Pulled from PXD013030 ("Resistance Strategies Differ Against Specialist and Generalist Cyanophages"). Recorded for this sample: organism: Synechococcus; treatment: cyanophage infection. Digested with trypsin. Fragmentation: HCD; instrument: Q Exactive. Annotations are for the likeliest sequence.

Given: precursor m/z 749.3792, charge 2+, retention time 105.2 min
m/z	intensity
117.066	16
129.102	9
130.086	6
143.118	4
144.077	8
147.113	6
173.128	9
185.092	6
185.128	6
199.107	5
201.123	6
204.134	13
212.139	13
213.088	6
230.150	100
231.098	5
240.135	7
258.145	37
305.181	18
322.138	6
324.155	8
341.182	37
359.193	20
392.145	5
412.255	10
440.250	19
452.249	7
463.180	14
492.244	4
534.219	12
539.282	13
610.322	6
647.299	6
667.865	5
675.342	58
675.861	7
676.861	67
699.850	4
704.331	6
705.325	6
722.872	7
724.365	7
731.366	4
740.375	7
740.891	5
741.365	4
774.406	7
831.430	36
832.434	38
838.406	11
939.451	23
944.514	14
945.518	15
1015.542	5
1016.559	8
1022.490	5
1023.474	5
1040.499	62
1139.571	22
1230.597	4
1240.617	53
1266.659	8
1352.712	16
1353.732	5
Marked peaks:
147.113 → y1
204.134 → y2
305.181 → y3
452.249 → y4
539.282 → y5
610.322 → y6
724.365 → y7
838.406 → y8
939.451 → y9
1040.499 → y10
1139.571 → y11
1240.617 → y12
258.145 → b2
359.193 → b3
774.406 → b7
129.102 → y1-H2O
130.086 → y1-NH3
1022.490 → y10-H2O
1023.474 → y10-NH3
240.135 → b2-H2O
341.182 → b3-H2O
440.250 → b4-H2O
117.066 → a1
230.150 → a2
740.375 → parent-H2O(2+)
173.128 → internal TV-CO
201.123 → internal TV
Candidate: (cam)-SLTVTTNNASFTGK
P(correct): 65%
Next best: -
Measured neutral mass: 1496.744 Da